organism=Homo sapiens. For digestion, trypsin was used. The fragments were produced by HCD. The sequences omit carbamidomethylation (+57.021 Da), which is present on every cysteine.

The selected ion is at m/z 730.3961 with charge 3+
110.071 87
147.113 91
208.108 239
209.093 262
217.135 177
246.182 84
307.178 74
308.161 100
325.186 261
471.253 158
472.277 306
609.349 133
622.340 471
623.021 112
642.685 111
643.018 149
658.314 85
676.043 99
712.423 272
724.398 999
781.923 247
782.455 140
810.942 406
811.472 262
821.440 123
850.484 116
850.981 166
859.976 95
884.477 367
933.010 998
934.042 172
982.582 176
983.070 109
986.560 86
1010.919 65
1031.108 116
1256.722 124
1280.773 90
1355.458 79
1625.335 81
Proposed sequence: QPVPFGLVRFGVAPDHPEVK [fairly confident, 90%]
Precursor mass error: -5.9 ppm | Share of listed intensity explained: 62% | Bond coverage: 6 of 19 | Protein: NADPH:adrenodoxin oxidoreductase, mitochondrial (FDXR, P22570) | Species: Homo sapiens | Residues whose order the peaks leave open: Q1-V3, G6-H16, P17-E18
Peak labels: [(110.071, "immonium H"), (147.113, "y1"), (208.108, "b2-H2O"), (209.093, "b2-NH3"), (246.182, "y2"), (307.178, "b3-H2O"), (308.161, "b3-NH3"), (325.186, "b3"), (472.277, "y4"), (622.340, "y17+++"), (724.398, "precursor-H2O+++"), (781.923, "b15-H2O++"), (810.942, "y15++"), (821.440, "b8-NH3"), (884.477, "y16++"), (933.010, "y17++")]